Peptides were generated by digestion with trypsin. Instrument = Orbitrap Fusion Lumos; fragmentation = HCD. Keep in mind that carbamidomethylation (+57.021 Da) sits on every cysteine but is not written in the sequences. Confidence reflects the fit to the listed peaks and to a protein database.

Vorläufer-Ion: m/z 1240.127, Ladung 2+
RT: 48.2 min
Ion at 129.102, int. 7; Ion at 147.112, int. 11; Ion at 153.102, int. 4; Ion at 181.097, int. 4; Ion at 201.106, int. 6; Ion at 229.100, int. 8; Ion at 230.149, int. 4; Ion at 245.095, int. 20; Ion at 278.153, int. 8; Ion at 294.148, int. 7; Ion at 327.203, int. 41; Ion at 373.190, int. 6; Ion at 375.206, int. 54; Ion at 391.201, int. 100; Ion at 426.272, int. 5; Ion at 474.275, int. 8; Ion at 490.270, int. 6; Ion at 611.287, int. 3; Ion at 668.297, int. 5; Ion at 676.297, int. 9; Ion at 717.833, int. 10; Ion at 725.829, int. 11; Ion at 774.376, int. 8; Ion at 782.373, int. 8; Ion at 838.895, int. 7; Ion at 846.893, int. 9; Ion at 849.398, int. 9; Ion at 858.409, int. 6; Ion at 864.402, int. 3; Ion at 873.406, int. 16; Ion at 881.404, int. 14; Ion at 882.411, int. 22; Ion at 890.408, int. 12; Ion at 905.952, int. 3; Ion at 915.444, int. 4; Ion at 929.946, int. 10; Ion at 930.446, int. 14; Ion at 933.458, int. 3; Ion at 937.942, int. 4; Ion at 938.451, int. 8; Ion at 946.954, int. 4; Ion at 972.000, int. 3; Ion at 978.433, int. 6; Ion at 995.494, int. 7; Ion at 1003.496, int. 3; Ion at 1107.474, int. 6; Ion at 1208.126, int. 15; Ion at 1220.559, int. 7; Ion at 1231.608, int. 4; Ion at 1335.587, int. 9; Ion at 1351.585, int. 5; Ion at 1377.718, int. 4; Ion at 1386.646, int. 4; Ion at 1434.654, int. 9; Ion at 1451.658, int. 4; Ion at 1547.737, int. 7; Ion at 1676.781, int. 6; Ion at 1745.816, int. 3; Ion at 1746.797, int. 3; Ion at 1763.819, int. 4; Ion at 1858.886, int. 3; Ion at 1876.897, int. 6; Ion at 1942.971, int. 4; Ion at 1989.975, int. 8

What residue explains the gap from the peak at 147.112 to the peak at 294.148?
They sit 147.036 apart, and that matches methionine (M) with oxidation (residue mass 147.035).

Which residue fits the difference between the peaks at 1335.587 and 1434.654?
Taking the difference yields 99.067, in agreement with valine (V), residue mass 99.068.

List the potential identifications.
{"KYSTMTHEELDVLESILVPM(+15.99)K": "confident"}

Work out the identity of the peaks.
[(129.10, "y1-H2O"), (147.11, "y1"), (230.15, "y2-CH4SO"), (245.10, "int PM(+15.99)"), (294.15, "y2"), (327.20, "y3-CH4SO"), (373.19, "y3-H2O"), (391.20, "y3"), (426.27, "y4-CH4SO"), (490.27, "y4"), (611.29, "b5"), (668.30, "b11^2"), (717.83, "b12^2"), (774.38, "b13^2"), (838.90, "b14^2"), (849.40, "b7"), (873.41, "b15-H2O^2"), (882.41, "b15^2"), (929.95, "b16-H2O^2"), (930.45, "b16-NH3^2"), (978.43, "b8"), (995.49, "b17^2"), (1107.47, "b9"), (1208.13, "prec-CH4SO^2"), (1220.56, "b10"), (1231.61, "prec-NH3^2"), (1335.59, "b11"), (1434.65, "b12"), (1547.74, "b13"), (1676.78, "b14"), (1745.82, "b15-H2O"), (1746.80, "b15-NH3"), (1763.82, "b15"), (1858.89, "b16-H2O"), (1876.90, "b16"), (1989.98, "b17")]

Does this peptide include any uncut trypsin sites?
The chain stayed uncut after K1, which makes 1.

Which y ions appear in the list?
y1, y2, y3 and y4.

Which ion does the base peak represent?
m/z 391.201 = y3; the last 3 residues (PMK), charge 1+.

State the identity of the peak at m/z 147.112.
m/z 147.112: y1, the last residue (K), charge 1+.